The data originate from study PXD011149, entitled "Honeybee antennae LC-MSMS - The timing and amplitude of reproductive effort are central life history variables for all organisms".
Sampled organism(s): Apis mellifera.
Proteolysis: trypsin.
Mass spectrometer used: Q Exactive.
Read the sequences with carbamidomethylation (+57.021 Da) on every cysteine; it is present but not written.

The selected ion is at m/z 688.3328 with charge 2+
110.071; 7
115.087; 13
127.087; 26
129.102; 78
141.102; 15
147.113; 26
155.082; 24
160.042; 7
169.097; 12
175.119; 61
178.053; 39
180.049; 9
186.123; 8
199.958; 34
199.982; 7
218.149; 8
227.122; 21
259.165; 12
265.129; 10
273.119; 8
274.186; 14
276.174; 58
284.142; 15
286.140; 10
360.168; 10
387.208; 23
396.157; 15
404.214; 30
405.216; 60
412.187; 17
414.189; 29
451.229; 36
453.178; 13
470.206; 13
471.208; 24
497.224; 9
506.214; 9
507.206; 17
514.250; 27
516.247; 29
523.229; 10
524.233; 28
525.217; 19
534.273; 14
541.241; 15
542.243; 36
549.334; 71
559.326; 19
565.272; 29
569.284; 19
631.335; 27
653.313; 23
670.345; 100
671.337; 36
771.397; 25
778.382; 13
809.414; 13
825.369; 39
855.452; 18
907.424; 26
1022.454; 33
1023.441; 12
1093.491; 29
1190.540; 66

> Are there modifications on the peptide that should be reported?
No, nothing to report.

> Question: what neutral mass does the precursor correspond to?
That works out to 1374.651 Da: (m/z − 1.00728) × 2.

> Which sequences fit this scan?
GKPADENNFEVR - secure, 99%

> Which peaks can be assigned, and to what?
b2-17 = 169.097, y1 = 175.119, b2 = 186.123, y2 = 274.186, b5-18 = 451.229, y6 = 778.382, y7 = 907.424, y8 = 1022.454, y9 = 1093.491, y10 = 1190.540

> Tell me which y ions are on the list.
y1, y2, y6, y7, y8, y9 and y10.